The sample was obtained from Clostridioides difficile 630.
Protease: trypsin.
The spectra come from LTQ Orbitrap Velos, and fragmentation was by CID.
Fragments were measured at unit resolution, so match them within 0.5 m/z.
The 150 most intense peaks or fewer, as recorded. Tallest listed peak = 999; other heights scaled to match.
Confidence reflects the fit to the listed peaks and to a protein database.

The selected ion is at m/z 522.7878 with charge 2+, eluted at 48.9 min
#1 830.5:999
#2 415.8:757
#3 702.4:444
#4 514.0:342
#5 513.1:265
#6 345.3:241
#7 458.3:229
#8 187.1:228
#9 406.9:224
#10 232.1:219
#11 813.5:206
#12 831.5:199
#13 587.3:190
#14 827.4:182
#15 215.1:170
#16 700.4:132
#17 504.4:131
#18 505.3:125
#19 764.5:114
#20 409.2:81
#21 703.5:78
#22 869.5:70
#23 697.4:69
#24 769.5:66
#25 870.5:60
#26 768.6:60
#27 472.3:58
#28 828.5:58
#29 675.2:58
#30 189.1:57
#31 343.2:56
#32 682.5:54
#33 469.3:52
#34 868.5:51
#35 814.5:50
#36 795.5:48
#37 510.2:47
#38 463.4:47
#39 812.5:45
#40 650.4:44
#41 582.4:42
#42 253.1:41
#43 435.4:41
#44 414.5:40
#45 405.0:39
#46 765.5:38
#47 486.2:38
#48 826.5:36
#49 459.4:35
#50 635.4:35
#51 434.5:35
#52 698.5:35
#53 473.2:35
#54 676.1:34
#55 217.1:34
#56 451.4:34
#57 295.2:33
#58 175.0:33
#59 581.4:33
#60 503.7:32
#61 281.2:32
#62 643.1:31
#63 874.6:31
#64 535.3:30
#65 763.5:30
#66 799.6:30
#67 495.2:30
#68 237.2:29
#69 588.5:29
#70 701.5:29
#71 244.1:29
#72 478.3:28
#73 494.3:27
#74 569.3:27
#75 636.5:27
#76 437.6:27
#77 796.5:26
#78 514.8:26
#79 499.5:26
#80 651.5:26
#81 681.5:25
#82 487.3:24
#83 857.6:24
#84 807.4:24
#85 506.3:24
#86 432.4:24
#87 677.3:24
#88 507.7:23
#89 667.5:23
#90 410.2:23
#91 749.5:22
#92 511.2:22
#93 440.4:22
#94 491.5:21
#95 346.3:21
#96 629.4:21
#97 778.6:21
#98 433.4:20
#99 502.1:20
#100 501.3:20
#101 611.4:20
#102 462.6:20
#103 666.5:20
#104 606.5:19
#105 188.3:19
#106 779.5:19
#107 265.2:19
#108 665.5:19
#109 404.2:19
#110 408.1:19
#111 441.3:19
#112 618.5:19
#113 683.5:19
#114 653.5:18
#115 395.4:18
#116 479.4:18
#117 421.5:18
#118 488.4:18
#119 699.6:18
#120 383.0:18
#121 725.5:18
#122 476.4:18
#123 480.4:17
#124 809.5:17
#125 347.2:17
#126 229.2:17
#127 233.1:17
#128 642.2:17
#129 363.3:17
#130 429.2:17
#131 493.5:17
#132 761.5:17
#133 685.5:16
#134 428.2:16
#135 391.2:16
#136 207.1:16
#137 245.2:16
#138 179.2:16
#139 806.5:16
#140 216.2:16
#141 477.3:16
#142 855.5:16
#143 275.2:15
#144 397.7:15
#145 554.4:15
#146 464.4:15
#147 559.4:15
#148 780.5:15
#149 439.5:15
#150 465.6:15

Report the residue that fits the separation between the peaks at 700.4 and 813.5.
Gap: 113.1 | Match: leucine or isoleucine (L/I) | Residue mass: 113.1

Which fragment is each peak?
  187.1 a2
  215.1 b2 or y2-NH3
  232.1 y2
  343.2 b3
  345.3 y3
  406.9 y7-H2O^2
  415.8 y7^2
  458.3 b4 or y4
  514.0 precursor-H2O^2
  587.3 b5 or y5
  700.4 b6
  701.5 b6 iso1
  702.4 y6
  703.5 y6 iso1
  795.5 b7-H2O
  813.5 b7
  814.5 b7 iso1
  830.5 y7
  831.5 y7 iso1

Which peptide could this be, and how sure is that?
TLQDEIIGR [99%]

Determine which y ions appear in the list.
y2, y3, y6 and y7.